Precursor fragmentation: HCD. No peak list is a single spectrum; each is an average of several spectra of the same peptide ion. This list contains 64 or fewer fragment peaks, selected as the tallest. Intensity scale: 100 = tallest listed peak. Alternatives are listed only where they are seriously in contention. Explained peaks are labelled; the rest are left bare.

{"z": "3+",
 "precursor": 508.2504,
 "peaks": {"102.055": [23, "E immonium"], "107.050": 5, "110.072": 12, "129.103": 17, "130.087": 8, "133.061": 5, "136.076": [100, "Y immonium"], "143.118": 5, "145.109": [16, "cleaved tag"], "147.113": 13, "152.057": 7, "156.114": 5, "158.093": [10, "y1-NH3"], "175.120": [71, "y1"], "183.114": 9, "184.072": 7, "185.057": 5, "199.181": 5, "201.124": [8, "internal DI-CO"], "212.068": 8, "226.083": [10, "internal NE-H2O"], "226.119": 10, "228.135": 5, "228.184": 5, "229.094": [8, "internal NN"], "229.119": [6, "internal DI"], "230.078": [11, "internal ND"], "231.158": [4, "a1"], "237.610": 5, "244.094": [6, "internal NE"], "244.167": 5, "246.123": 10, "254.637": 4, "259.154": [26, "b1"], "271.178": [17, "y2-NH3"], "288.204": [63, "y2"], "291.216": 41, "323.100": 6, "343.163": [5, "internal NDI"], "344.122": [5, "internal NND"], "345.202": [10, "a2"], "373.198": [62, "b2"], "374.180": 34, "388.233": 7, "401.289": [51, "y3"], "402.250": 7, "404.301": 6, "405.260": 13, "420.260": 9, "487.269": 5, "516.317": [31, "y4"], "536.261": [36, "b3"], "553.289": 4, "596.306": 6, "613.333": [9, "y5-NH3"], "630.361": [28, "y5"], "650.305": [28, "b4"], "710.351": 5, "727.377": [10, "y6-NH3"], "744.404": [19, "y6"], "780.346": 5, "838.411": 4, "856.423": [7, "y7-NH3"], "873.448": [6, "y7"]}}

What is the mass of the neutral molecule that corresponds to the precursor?
Result 1521.729 Da; calc: (m/z − 1.00728) × 3.

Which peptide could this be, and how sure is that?
- (+144.10)-NNYNENNDILR	99%

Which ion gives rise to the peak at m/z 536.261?
m/z 536.261 is b3: the first 3 residues (NNY), charge 1+.

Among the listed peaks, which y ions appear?
y1, y2, y3, y4, y5, y6 and y7.